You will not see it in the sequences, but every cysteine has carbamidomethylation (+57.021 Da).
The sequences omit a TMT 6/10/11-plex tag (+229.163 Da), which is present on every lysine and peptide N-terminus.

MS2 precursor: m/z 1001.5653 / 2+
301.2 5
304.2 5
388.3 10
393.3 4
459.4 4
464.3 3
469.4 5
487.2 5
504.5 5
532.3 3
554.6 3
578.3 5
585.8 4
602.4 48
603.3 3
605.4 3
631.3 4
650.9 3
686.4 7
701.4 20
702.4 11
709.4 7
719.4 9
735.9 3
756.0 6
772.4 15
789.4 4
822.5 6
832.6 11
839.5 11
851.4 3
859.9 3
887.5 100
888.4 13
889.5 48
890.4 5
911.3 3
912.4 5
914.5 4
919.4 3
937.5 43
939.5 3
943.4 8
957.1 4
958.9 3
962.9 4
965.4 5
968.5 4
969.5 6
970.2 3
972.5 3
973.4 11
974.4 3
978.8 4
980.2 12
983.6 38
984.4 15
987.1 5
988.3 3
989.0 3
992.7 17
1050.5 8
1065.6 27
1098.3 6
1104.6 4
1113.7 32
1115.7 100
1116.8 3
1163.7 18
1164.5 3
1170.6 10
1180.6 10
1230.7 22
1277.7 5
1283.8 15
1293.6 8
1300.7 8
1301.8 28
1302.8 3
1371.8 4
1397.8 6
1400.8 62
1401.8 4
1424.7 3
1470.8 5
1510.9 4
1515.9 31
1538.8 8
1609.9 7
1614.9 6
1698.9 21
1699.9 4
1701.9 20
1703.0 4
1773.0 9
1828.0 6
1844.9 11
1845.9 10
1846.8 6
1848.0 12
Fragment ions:
mz,ion
393.3,y3 +MSR
605.4,y5 +LV
719.4,y6 +N
832.6,y7 +L
889.5,y8 +G
1115.7,y10 +LI
1230.7,y11 +D
1301.8,y12 +A
1400.8,y13 +V
1515.9,y14 +D
1614.9,y15 +V
1701.9,y16 +S
301.2,b1 +A
388.3,b2 +S
487.2,b3 +V
602.4,b4 +D
701.4,b5 +V
772.4,b6 +A
887.5,b7 +D
1113.7,b9 +LI
1170.6,b10 +G
1283.8,b11 +L
1397.8,b12 +N
1510.9,b13 +L
1609.9,b14 +V
1828.0,b16 +MS
469.4,b3-H2O
459.4,a3
992.7,precursor-H2O^2
603.3,b4 13C
888.4,b7 13C
890.4,y8 13C
1116.8,y10 13C
1302.8,y12 13C
1401.8,y13 13C
1703.0,y16 13C
Assignment: ASVDVADLIGLNLVMSR [firm]
Elemental formula: C84[13C]4H153N22[15N]O27S | Calculated mass: 2001.1132 Da | Error: +1.4 ppm | Cleavages seen: 14 of 16 | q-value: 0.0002 | Neutral mass: 2001.116 Da

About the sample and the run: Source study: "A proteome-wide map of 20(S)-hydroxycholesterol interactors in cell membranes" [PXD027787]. The sample analysed here came from Mus musculus. Conditions of this sample: strain: NIH3T3; material: cell lysate; extract: biotinylated 20(S)-hydroxycholesterol probe pulldown; method: TMT6plex labelling, real-time search. The proteins had been digested by trypsin. Fragmentation used: CID. Low-resolution MS/MS; allow 0.5 m/z on fragment masses.